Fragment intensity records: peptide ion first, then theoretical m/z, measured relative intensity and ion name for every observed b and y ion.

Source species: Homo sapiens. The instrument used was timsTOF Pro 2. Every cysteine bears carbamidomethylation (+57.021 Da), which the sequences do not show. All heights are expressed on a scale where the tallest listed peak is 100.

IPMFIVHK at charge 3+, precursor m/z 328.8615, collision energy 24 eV
284.172 100 y(2)
383.240 48 y(3)
489.253 26 b(4)
496.324 37 y(4)
643.393 68 y(5)
774.433 43 y(6)

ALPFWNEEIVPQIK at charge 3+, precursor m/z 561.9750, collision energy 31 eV
388.255 31 y(3)
485.308 81 y(4)
584.377 32 y(5)
615.329 33 b(5)
697.461 100 y(6)
729.372 27 b(6)
750.398 45 y(12)++
826.503 30 y(7)
858.414 24 b(7)
955.546 31 y(8)
987.457 28 b(8)
1069.589 32 y(9)
1100.541 16 b(9)
1255.668 22 y(10)

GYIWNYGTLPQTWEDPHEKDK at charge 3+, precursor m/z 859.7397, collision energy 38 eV
221.092 9 b(2)
262.140 17 y(2)
334.176 21 b(3)
377.198 36 y(6)++
390.235 13 y(3)
434.712 27 y(7)++
520.255 16 b(4)
592.273 16 y(9)++
634.298 26 b(5)
656.336 6 y(5)
706.826 21 y(11)++
753.389 8 y(6)
755.352 46 y(12)++
797.362 21 b(6)
811.894 26 y(13)++
854.383 28 b(7)
862.418 17 y(14)++
868.416 16 y(7)
890.929 23 y(15)++
955.431 6 b(8)
972.460 22 y(16)++
997.458 10 y(8)
1029.482 100 y(17)++
1029.971 32 b(17)++
1122.521 48 y(18)++
1179.063 23 y(19)++
1412.644 5 y(11)
1509.697 7 y(12)

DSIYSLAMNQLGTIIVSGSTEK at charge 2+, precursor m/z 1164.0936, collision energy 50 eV
608.289 36 y(6)
707.357 88 y(7)
820.441 90 y(8)
933.525 100 y(9)
1091.594 30 y(11)
1204.678 62 y(12)
1446.780 43 y(14)

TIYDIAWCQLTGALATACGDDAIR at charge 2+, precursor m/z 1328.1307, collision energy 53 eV
493.229 71 b(4)
606.313 10 b(5)
646.315 82 y(6)
677.350 80 b(6)
806.346 49 y(7)
863.430 10 b(7)
877.383 86 y(8)
978.431 54 y(9)
1023.460 19 b(8)
1049.468 100 y(10)
1151.519 77 b(9)
1162.552 54 y(11)
1264.603 12 b(10)
1290.611 54 y(13)
1365.651 33 b(11)
1391.658 73 y(14)
1493.709 46 b(13)